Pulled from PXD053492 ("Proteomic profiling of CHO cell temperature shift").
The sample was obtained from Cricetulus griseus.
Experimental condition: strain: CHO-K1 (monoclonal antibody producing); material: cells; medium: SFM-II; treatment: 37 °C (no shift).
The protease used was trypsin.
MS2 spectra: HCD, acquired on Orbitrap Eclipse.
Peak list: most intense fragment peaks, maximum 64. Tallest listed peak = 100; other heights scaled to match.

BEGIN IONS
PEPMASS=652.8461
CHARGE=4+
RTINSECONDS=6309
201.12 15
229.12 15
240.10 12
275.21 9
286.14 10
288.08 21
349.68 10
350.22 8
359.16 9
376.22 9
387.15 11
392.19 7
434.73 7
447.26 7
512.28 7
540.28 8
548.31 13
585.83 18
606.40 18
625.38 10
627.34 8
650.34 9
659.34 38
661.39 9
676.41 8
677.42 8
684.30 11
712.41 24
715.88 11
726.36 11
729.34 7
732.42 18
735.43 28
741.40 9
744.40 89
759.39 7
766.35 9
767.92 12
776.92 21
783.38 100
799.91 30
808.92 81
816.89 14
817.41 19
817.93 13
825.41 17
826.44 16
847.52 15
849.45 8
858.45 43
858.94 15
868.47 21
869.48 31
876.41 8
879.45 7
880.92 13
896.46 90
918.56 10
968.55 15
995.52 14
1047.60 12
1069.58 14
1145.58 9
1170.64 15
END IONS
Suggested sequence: IIHNNFGIVEGLMTTVHAITATQK (confidence 0.90)
PTMs: none; Elemental formula: C116H190N32O34S; Calculated mass: 2607.3843 Da; Mass error: -11.1 ppm; Explained intensity: 13%; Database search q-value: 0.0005; Precursor neutral mass: 2607.355 Da; Stretches of unproven order: I1-M13, T22-K24
Assigned peaks: 376.22 y3, 447.26 y4, 548.31 y5, 585.83 y11++, 661.39 y6, 732.42 y7, 869.48 y8, 968.55 y9, 1069.58 y10, 1170.64 y11